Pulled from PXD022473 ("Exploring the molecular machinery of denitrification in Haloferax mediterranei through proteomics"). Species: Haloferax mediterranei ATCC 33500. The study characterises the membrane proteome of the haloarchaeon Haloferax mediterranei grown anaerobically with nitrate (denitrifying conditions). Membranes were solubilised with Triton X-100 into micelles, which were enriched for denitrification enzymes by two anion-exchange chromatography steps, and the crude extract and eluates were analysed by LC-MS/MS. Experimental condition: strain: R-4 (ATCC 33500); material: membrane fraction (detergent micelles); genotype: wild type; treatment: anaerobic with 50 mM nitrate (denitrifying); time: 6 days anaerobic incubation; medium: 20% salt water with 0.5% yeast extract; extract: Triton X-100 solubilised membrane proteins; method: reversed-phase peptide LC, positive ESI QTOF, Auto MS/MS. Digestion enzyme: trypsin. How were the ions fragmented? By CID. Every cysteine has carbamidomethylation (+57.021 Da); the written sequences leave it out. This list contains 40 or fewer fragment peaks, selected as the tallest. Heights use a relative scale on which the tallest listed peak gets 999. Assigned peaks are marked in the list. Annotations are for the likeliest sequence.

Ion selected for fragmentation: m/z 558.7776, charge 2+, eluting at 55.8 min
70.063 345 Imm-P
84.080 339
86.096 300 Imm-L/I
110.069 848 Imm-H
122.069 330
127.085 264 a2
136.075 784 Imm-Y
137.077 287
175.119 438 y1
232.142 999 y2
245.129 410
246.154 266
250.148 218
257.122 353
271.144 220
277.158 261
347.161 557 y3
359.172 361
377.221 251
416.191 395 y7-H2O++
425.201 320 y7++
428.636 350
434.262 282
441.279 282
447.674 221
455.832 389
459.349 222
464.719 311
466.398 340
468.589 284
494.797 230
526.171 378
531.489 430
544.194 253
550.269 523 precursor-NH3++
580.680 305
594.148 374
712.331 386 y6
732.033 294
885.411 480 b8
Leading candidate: GPLHTTYDGR
Certainty: 0.98
Modifications: none | Chemical formula: C48H73N15O16 | Monoisotopic mass: 1115.5360 Da | Error: +4.2 ppm | Explained intensity: 45% | Bond coverage: 5 of 9 | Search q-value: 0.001 | Organism: Haloferax mediterranei | Residues whose order the peaks leave open: G1-L3, T5-Y7